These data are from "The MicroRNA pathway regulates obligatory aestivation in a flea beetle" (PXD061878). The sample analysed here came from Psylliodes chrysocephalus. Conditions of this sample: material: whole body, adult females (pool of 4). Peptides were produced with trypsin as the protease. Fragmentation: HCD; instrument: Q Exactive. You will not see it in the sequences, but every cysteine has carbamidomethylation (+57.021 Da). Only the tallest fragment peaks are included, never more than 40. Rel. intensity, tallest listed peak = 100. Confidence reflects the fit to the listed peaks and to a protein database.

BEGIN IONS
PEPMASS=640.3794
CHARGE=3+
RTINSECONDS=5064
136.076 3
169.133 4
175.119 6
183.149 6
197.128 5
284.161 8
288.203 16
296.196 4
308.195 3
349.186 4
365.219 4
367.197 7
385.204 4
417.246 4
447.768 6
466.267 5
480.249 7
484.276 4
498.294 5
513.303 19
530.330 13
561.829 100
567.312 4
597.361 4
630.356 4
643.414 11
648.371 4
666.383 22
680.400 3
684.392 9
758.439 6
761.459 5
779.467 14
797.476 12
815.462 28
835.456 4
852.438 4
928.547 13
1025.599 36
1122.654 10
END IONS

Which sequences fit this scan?
VPVSTISIPPLGDILELR
Match probability: 0.99
Lower-ranked matches: none found

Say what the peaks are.
  561.829 y10(2+)
  1025.599 y9
  815.462 y7
  666.383 b7-18
  513.303 y9(2+)
  288.203 y2
  779.467 b8-18
  530.330 y4
  928.547 y8
  797.476 b8
  643.414 y5
  1122.654 y10
  684.392 b7
  284.161 int. PVS
  758.439 y6
  175.119 y1
  498.294 int. PVSTI
  197.128 b2
  466.267 b5-18
  417.246 y3
  484.276 b5
  169.133 a2
  365.219 b4-18
  296.196 b3
  597.361 b6
  308.195 int. IPP

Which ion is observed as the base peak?
That's y10(2+) at m/z 561.829, in other words the last 10 residues (PPLGDILELR), charge 2+.